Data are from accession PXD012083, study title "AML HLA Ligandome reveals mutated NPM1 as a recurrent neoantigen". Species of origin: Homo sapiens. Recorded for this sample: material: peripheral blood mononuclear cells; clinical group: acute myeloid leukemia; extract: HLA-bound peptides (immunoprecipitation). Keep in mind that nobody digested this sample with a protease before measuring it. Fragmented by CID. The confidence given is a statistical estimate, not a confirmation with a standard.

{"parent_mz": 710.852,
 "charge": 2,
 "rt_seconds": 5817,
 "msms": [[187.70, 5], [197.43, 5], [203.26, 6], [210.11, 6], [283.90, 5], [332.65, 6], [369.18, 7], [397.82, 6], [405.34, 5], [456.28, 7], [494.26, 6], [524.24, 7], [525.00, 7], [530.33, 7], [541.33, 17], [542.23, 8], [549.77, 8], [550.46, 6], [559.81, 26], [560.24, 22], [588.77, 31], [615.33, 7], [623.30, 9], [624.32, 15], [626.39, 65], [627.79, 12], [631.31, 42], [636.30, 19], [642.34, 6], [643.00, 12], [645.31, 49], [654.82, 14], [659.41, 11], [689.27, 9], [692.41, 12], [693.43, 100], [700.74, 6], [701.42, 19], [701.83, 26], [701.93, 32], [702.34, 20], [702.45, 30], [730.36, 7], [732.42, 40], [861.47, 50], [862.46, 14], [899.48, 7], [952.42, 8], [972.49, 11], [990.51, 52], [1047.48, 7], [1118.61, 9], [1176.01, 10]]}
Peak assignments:
990.51 y8
861.47 y7
645.31 b10²⁺
732.42 y6
588.77 b9²⁺
559.81 y9²⁺
560.24 b4
702.34 precursor-NH3²⁺
636.30 b10-H2O²⁺
624.32 y10²⁺
972.49 y8-H2O
1118.61 y9
689.27 b5
542.23 b4-H2O
524.24 b8²⁺
615.33 y10-H2O²⁺
530.33 y4
1047.48 b8
Sequence: [Acetyl]-MEKEETTRELL [99%]
Formula: C59H101N15O23S; Share of listed intensity explained: 42%; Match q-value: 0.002; Taxon: Homo sapiens; Measured neutral mass: 1419.689 Da